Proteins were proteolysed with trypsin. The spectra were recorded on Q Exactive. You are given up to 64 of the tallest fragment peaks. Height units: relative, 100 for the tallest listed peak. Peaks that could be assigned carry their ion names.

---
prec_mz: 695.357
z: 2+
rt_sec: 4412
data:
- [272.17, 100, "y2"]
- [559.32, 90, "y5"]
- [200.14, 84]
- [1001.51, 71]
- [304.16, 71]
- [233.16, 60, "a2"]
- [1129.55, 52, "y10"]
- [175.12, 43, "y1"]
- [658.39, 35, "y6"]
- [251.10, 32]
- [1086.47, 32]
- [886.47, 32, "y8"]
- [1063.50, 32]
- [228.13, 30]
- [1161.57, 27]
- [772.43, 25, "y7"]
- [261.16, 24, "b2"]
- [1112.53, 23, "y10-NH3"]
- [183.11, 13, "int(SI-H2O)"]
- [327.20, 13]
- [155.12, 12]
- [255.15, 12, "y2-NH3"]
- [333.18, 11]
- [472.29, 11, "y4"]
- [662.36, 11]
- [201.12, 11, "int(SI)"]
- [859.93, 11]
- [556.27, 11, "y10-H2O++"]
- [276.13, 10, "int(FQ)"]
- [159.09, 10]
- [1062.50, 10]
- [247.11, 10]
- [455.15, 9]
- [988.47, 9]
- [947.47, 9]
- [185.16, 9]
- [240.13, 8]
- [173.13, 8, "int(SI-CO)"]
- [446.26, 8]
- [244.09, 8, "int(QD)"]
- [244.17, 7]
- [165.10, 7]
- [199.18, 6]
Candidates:
1. LFQDNNVSSIPR 0.99
Calculated mass: 1388.7048 Da
Bonds covered: 8 of 11
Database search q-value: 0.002
Neutral mass: 1388.699 Da